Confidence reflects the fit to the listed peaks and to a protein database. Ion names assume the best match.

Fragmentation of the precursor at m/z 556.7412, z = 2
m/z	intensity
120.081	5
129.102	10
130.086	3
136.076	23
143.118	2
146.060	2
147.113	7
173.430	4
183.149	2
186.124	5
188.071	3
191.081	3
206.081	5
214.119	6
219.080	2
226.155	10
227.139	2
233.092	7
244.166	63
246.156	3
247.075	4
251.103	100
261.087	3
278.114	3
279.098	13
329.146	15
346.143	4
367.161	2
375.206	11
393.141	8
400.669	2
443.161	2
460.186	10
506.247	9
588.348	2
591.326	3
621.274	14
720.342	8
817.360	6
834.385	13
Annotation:
147.113 → y1 +K
244.166 → y2 +P
375.206 → y3 +M
506.247 → y4 +M
621.274 → y5 +D
720.342 → y6 +V
834.385 → y7 +N
279.098 → b2 +DY
393.141 → b3 +N
129.102 → y1-H2O
130.086 → y1-NH3
226.155 → y2-H2O
227.139 → y2-NH3
817.360 → y7-NH3
261.087 → b2-H2O
251.103 → a2
186.124 → int NV-CO
214.119 → int NV
219.080 → int DM-CO
247.075 → int DM
278.114 → int YN
329.146 → int NVD
346.143 → int VDM
460.186 → int NVDM
136.076 → immonium Y
ID: DYNVDMMPK, 99%
Mods: none
Molecular formula: C47H73N11O16S2
Calculated mass: 1111.4678 Da
Error: +0.0 ppm
Intensity explained: 88%
Bonds covered: 7 of 8
Observed mass: 1111.468 Da
Order not shown by the fragments: D1-Y2

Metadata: Enzyme used for proteolysis: trypsin. Instrument: Orbitrap Fusion; fragmentation: HCD.